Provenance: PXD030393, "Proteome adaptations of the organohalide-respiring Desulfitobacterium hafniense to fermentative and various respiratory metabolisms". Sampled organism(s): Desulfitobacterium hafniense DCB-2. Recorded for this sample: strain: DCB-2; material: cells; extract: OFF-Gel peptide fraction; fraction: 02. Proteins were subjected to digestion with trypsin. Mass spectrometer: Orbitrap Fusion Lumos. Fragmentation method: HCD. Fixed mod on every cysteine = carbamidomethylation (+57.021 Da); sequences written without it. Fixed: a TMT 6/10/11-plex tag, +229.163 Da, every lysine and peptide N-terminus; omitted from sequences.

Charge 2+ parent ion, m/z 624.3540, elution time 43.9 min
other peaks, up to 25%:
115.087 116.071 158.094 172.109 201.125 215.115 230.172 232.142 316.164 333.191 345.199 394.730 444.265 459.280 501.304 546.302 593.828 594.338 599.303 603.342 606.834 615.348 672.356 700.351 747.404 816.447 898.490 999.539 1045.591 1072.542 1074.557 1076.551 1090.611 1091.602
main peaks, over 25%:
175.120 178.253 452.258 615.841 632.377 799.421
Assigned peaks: y1 175.120, y2 232.142, y3 333.191, y6 632.377, y7 747.404, y8(2+) 452.258, b1 345.199, b2 501.304, b5 816.447, y1-NH3 158.094, y2-NH3 215.115, y3-NH3 316.164, b3-NH3 599.303, b4-NH3 700.351, b5-NH3 799.421, b6-NH3 898.490, b7-NH3 999.539, precursor-H2O(2+) 615.348, precursor-NH3(2+) 615.841, internal TV 201.125, intact tag 230.172
Candidate: DRDTVVTGR (0.99)
Modifications: only the fixed ones; Calculated monoisotopic mass: 1246.6833 Da; Precursor mass error: +8.2 ppm; Cleavages seen: 7 of 8; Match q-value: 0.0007; From protein: Probable nitronate monooxygenase (Dhaf_3819, B8FRS5); Residues: 216-224; Organism: Desulfitobacterium hafniense; Measured neutral mass: 1246.693 Da; Order taken from the database: T4-V5